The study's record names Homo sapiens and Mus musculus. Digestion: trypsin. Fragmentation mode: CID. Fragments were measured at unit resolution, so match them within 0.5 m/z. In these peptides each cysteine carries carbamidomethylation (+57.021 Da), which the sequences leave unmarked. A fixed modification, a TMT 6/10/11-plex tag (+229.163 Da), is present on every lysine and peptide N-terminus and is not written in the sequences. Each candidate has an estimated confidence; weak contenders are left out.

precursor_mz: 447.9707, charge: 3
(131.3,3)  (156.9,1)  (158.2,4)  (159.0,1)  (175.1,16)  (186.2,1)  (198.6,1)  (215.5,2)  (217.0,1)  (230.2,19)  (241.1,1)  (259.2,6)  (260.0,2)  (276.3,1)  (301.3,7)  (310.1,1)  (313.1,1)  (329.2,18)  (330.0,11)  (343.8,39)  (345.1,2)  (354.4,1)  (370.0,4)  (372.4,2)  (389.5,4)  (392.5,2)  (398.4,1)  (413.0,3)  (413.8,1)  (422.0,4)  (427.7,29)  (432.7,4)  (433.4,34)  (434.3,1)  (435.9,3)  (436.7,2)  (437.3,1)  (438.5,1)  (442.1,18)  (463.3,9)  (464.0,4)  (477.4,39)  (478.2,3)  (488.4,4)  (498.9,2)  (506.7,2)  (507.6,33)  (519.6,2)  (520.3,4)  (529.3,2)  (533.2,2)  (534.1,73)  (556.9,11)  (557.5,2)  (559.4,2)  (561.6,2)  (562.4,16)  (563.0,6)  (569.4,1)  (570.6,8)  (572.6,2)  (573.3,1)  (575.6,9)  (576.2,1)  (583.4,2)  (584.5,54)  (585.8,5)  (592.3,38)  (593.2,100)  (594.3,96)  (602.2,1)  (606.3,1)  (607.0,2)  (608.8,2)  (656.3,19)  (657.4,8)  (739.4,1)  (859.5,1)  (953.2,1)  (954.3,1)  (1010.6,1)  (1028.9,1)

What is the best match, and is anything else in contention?
VKPAVLTR, 0.99

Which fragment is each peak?
y1	175.1
a1	301.3
b1	329.2
b2^2+	343.8
b4^2+	427.7
prec-H2O^3+	442.1
b5^2+	477.4
y4	488.4
y7^2+	507.6
b6^2+	534.1
y5	559.4
b7-H2O^2+	575.6
b7^2+	584.5
y6	656.3
y6 M+1	657.4

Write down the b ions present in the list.
b1, b2, b4, b5, b6 and b7.